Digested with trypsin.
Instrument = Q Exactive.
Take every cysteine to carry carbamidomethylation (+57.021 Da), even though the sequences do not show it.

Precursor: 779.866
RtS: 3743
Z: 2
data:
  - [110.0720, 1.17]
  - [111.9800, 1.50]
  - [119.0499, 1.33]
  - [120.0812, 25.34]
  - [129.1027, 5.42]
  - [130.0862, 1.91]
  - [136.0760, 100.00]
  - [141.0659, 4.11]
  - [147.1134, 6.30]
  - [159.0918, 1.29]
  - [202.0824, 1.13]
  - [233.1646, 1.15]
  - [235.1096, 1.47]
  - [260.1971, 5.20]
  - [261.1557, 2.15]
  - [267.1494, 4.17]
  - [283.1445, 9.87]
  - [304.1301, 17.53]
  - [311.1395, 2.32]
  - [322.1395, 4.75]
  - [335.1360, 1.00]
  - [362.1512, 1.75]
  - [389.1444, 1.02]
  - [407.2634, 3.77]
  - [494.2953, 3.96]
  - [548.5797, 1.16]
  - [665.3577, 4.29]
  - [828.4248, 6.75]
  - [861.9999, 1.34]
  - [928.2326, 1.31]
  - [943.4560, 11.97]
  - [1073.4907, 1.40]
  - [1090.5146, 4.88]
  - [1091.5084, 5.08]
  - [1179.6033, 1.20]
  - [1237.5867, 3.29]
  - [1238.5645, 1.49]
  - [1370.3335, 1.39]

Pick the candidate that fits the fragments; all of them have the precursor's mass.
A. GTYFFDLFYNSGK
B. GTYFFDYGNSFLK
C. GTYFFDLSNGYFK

GTYFFDYGNSFLK, labeled B. Matched b and y ion counts: 6 for A, 10 for B and 6 for C.

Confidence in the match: secure
Labelled peaks: 120.0812 F immonium, 129.1027 y1-H2O, 130.0862 y1-NH3, 136.0760 Y immonium, 141.0659 b2-H2O, 147.1134 y1, 202.0824 internal-NS, 235.1096 internal-SF, 260.1971 y2, 283.1445 internal-YF-CO, 304.1301 b3-H2O, 311.1395 internal-YF, 322.1395 b3, 335.1360 internal-YGN, 407.2634 y3, 494.2953 y4, 665.3577 y6, 828.4248 y7, 943.4560 y8, 1073.4907 y9-NH3, 1090.5146 y9, 1091.5084 y9 isotope, 1237.5867 y10